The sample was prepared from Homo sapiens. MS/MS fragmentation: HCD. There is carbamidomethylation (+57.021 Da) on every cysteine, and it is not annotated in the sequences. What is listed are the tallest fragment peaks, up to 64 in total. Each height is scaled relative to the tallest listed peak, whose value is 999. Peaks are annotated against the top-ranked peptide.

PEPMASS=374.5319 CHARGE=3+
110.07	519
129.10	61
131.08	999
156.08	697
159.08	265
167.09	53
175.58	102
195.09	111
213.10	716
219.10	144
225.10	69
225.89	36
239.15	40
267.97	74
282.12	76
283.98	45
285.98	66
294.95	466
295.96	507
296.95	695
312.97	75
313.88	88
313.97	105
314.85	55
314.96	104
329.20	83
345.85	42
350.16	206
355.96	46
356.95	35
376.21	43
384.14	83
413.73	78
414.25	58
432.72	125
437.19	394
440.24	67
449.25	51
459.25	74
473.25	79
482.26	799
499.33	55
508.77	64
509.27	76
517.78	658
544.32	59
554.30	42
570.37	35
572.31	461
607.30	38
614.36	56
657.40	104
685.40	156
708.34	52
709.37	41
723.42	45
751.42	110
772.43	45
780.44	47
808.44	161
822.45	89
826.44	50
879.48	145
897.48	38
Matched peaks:
  110.07 immonium H
  131.08 a2
  156.08 y1
  159.08 b2
  175.58 y3++
  195.09 y2-H2O
  213.10 y2
  219.10 y4++
  225.10 SH internal
  282.12 SHG internal
  350.16 y3
  414.25 b4
  432.72 y8++
  437.19 y4
  473.25 y9-H2O++
  482.26 y9++
  508.77 y10-H2O++
  509.27 y10-H2O++ M+1
  517.78 y10++
  544.32 a6
  554.30 b6-H2O
  572.31 b6
  607.30 y6
  657.40 a7
  685.40 b7
  708.34 y7
  772.43 b8
Proposed peptide: SAVRTGISHGH
Conf.: 0.99
Molecular formula: C46H76N18O15 | Error: +0.1 ppm | Explained intensity: 64% | Backbone bonds with an ion: 10 of 10 | Protein match: ATP-dependent 6-phosphofructokinase, liver type (PFKL, P17858) | Protein positions: 420-430 | Observed mass: 1120.574 Da